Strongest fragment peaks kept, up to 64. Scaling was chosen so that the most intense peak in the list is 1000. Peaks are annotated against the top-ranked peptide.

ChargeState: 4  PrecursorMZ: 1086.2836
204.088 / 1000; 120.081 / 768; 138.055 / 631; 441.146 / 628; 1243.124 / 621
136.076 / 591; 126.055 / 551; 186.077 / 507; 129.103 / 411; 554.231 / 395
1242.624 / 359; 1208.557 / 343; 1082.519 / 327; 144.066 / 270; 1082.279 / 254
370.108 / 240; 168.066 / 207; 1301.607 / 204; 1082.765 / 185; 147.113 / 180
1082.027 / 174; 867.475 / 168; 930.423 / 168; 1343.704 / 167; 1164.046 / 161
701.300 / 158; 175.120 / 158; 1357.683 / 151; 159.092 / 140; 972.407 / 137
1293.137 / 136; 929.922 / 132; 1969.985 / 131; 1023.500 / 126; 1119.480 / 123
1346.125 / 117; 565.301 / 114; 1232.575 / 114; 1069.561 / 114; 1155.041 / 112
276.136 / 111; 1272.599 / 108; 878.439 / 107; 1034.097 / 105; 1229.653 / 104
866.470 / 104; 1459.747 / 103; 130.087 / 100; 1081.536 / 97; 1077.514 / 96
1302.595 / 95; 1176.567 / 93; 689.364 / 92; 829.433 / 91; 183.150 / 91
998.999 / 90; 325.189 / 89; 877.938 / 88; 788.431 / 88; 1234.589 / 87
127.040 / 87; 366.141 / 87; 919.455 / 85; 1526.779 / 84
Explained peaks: 147.113 y(1)+, 689.364 y(7)+, 788.431 y(8)+, 1526.779 y(15)+, 877.938 y(18)++, 998.999 y(20)++, 1242.624 y(24)++, 1293.137 y(25)++, 972.407 b(9)+, 1119.480 b(10)+, 1232.575 b(11)+, 929.922 b(16)++, 129.103 y(1)-H2O+, 130.087 y(1)-NH3+, 1082.027 precursor-NH3++++, 325.189 internal PLN, 120.081 F immonium, 136.076 Y immonium, 878.439 y(18)++ 13C, 930.423 b(16)++ 13C, 1082.279 precursor-NH3++++ 13C, 1243.124 y(24)++ 13C
Proposed peptide: ETM[Oxidation]GHESALFLSYFQTPLNYLEGGNPSGFNHVVTNAGAQK 0.90
Modified residues: oxidation on M3 | Chemical formula: C193H285N51O62S | Bonds covered: 11 of 39 | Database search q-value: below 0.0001 | Source protein: Gelsolin-like domain-containing protein (A0A8R2HNI6) | Protein positions: 138-177 | Protein's organism: Bombyx mori | Order not fixed by the main ion series: E1-L9, S12-Q15, P17-Y20, L21-E22, G23-N25, P26-V32, T34-Q39

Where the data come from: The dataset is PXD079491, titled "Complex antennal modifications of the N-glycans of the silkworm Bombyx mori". Source organism: Bombyx mori. The sample: extract: HILIC glycopeptide enrichment, trypsin in-solution digest. The protein sample was treated with trypsin for digestion. Fragmentation by HCD; spectra measured on Q Exactive HF.